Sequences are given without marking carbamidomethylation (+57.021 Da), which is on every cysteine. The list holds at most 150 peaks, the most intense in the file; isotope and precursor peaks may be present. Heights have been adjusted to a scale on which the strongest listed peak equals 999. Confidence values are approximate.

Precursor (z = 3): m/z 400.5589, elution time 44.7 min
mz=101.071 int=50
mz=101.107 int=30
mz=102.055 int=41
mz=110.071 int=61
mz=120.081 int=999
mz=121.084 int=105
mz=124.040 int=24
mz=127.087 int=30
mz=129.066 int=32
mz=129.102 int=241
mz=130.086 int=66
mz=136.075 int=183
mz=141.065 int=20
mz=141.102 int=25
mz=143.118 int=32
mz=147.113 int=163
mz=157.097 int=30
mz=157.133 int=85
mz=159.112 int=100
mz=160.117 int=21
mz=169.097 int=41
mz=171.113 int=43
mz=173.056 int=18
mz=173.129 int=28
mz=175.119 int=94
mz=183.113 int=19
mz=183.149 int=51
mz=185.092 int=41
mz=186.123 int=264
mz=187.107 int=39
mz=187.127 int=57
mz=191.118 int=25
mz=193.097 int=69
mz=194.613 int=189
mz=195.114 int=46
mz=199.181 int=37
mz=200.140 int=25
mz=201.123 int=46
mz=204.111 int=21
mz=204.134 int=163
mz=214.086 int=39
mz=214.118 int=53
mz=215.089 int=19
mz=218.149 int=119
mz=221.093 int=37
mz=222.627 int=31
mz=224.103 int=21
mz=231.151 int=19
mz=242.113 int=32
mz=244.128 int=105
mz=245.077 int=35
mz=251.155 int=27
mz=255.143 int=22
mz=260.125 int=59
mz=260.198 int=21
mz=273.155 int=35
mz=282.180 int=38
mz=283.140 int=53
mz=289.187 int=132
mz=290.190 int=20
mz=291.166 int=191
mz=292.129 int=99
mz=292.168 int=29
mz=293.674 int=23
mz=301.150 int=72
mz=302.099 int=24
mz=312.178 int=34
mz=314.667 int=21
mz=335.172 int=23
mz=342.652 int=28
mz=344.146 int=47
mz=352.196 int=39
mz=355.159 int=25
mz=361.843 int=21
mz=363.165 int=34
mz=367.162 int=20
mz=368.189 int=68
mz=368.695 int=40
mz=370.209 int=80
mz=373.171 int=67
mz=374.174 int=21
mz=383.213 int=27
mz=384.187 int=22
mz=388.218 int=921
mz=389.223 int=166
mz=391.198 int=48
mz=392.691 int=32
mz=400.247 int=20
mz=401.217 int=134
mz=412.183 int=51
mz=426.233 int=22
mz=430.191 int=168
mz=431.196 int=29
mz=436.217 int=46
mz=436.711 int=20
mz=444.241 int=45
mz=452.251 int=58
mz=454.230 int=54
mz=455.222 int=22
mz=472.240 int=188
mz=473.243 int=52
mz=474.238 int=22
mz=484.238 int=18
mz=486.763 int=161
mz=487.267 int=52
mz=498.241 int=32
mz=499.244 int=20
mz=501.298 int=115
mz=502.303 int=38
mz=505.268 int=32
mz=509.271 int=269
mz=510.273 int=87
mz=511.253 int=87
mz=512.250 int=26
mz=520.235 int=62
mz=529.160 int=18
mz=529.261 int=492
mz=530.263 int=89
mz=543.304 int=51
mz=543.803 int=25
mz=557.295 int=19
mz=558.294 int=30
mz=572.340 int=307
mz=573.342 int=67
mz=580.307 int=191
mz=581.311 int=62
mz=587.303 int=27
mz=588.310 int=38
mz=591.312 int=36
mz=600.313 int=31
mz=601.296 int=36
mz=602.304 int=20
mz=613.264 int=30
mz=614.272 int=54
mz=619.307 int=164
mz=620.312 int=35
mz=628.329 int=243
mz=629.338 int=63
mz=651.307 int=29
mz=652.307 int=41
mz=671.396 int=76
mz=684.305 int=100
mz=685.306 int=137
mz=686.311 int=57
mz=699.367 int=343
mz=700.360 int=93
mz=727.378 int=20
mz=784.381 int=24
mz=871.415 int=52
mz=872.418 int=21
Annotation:
388.218,y4+
529.261,b5+
699.367,b7+
572.340,y6+
186.123,b2+
628.329,b6+
129.102,y1-H2O+
291.166,y3+
194.613,y4++
430.191,b4+
389.223,y4+ isotope
147.113,y1+
204.134,y2+
501.298,y5+
530.263,b5+ isotope
511.253,b5-H2O+
370.209,y4-H2O+
301.150,b3+
573.342,y6+ isotope
130.086,y1-NH3+
629.338,b6+ isotope
187.127,b2+ isotope
283.140,b3-H2O+
412.183,b4-H2O+
344.146,int(DEV)
195.114,y4++ isotope
171.113,int(VA)
169.097,b2-NH3+
102.055,Imm-E
185.092,int(PS)
187.107,y2-NH3+
282.180,int(ALP)
502.303,y5+ isotope
245.077,int(DE)
273.155,a3+
242.113,int(PSG)
143.118,int(VA-CO)
101.107,a1+
157.097,int(PS-CO)
431.196,b4+ isotope
292.168,y3+ isotope
251.155,y5++
302.099,int(GDE)
224.103,int(PSG-H2O)
314.667,b6++
173.056,int(GD)
Top hit: KGDEVVALPSGK - 0.99
Modified residues: none
Mass error: -0.7 ppm
Bonds covered: 10 of 11
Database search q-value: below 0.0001
Species: Bacteroides intestinalis
Neutral mass: 1198.655 Da
Residues the ladder does not order: K1-G2
Another precursor seems to contribute: KDEVFAGYAAK [z=3] - y2+ 218.149, b2+ 244.128, y3+ 289.187, b3+ 373.171, y4+ 452.251, b4+ 472.240, y5+ 509.271, y6+ 580.307, b5+ 619.307, y7+ 727.378

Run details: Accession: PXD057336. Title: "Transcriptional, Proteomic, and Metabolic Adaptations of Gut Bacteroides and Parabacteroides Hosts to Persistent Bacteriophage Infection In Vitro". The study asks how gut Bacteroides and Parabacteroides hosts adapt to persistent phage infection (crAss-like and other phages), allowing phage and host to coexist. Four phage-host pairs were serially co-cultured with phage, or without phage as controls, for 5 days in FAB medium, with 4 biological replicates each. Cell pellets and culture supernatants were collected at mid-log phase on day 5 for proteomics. The proteins were cleaved with trypsin. Instrument: Orbitrap Exploris 480 (fragmentation by HCD).